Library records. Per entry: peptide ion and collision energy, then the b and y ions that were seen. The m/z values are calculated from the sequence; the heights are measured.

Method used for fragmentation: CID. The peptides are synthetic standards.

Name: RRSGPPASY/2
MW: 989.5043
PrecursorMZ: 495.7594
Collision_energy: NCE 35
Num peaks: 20
182.081 250 y1
269.113 500 y2
277.662 20 b5^2
313.210 110 b2
326.188 120 b6^2
340.150 40 y3
361.706 280 b7^2
400.242 70 b3
405.222 999 b8^2
417.709 40 y8^2
437.203 150 y4
457.263 180 b4
534.256 390 y5
554.316 10 b5
591.277 170 y6
651.369 20 b6
678.309 120 y7
722.406 80 b7
809.438 40 b8
834.410 40 y8

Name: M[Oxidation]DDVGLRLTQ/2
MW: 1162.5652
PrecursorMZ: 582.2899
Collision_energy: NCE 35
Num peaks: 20
248.124 140 y2
263.070 130 b2
361.208 70 y3
378.097 300 b3
402.189 20 b7^2
451.259 20 y8^2
458.731 50 b8^2
477.165 360 b4
509.255 240 b9^2
517.309 470 y4
534.186 50 b5
630.393 140 y5
647.271 200 b6
687.415 999 y6
786.483 250 y7
803.372 180 b7
901.510 140 y8
916.456 260 b8
1016.537 120 y9
1017.503 559 b9

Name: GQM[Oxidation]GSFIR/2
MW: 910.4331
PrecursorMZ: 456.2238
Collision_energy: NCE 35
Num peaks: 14
175.119 90 y1
186.087 370 b2
288.203 70 y2
333.123 190 b3
363.684 260 y6^2
390.144 40 b4
427.713 60 y7^2
435.271 130 y3
477.176 40 b5
522.303 70 y4
579.325 669 y5
624.245 30 b6
726.360 999 y6
737.329 70 b7

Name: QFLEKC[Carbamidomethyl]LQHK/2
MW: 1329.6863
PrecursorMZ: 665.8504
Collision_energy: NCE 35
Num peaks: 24
276.134 143 b2
284.172 114 y2
323.682 57 b5^2
389.218 114 b3
403.697 29 b6^2
407.224 114 y6^2
412.230 57 y3
460.239 57 b7^2
471.745 57 y7^2
518.261 143 b4
524.268 29 b8^2
525.314 114 y4
528.287 171 y8^2
592.798 999 b9^2
601.821 771 y9^2
646.356 257 b5
685.345 314 y5
813.440 342 y6
919.471 86 b7
942.483 285 y7
1047.529 200 b8
1055.567 257 y8
1184.588 143 b9
1202.635 57 y9

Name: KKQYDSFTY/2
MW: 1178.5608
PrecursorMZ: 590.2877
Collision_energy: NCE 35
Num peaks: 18
182.081 100 y1
257.197 50 b2
283.129 410 y2
332.177 40 b5^2
385.256 90 b3
430.197 30 y3
449.227 50 b7^2
499.751 999 b8^2
517.229 60 y4
548.319 100 b4
632.256 20 y5
663.346 390 b5
750.378 120 b6
795.320 50 y6
897.446 549 b7
923.378 40 y7
998.494 240 b8
1051.473 90 y8

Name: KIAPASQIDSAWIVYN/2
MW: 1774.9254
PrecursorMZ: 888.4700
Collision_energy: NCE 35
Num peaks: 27
296.124 160 y2
313.223 50 b3
395.193 90 y3
481.313 30 b5
508.277 60 y4
568.345 30 b6
634.835 60 b12^2
691.377 160 b13^2
694.356 110 y5
696.404 60 b7
740.912 649 b14^2
765.393 80 y6
809.488 120 b8
822.443 999 b15^2
852.425 410 y7
924.515 70 b9
967.452 40 y8
1011.547 50 b10
1080.536 40 y9
1082.584 180 b11
1208.595 20 y10
1268.663 210 b12
1295.627 20 y11
1381.747 430 b13
1463.717 130 y13
1480.816 460 b14
1534.754 30 y14